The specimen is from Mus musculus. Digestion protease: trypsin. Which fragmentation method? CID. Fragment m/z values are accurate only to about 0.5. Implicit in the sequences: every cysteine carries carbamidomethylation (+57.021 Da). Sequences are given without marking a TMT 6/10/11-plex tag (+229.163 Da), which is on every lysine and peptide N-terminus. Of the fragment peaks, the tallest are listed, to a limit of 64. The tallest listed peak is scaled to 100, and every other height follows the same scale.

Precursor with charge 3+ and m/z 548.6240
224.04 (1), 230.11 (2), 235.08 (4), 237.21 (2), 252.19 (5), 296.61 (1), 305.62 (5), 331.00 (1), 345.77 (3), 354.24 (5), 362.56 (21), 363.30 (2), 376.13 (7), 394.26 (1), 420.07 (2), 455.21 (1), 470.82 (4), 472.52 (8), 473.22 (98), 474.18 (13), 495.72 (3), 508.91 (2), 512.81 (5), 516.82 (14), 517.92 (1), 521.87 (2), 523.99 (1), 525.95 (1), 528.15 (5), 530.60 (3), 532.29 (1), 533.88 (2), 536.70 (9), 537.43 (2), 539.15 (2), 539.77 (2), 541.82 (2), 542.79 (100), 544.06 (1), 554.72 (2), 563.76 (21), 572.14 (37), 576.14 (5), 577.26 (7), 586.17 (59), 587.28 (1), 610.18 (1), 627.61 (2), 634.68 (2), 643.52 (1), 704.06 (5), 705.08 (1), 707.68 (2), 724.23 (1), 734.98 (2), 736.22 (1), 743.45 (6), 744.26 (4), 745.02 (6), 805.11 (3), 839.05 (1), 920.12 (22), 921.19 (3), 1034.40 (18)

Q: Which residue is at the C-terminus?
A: That is lysine (K).

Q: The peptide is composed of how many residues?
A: Residues: 10.

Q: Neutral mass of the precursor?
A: M = (m/z − 1.00728) × 3 = 1642.850 Da.

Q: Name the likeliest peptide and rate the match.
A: CSVQTDNHPK
How sure: 99%

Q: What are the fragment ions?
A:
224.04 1 none
230.11 2 none
235.08 4 none
237.21 2 y2^2+
252.19 5 none
296.61 1 none
305.62 5 y3^2+
331.00 1 none
345.77 3 none
354.24 5 none
362.56 21 y4^2+
363.30 2 none
376.13 7 y1
394.26 1 none
420.07 2 none
455.21 1 none
470.82 4 y6^2+
472.52 8 none
473.22 98 y2
474.18 13 y2 isotope
495.72 3 none
508.91 2 none
512.81 5 none
516.82 14 none
517.92 1 none
521.87 2 none
523.99 1 none
525.95 1 none
528.15 5 none
530.60 3 none
532.29 1 none
533.88 2 none
536.70 9 none
537.43 2 none
539.15 2 none
539.77 2 none
541.82 2 none
542.79 100 precursor-H2O^3+
544.06 1 none
554.72 2 none
563.76 21 none
572.14 37 none
576.14 5 b3
577.26 7 b8-H2O^2+
586.17 59 b8^2+
587.28 1 none
610.18 1 none
627.61 2 none
634.68 2 none
643.52 1 none
704.06 5 none
705.08 1 none
707.68 2 none
724.23 1 none
734.98 2 none
736.22 1 none
743.45 6 none
744.26 4 none
745.02 6 none
805.11 3 none
839.05 1 none
920.12 22 b6
921.19 3 b6 isotope
1034.40 18 b7

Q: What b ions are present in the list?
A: b3, b6, b7 and b8.

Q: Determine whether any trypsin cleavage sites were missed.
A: Count: 0.

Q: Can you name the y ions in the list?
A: y1, y2, y3, y4 and y6.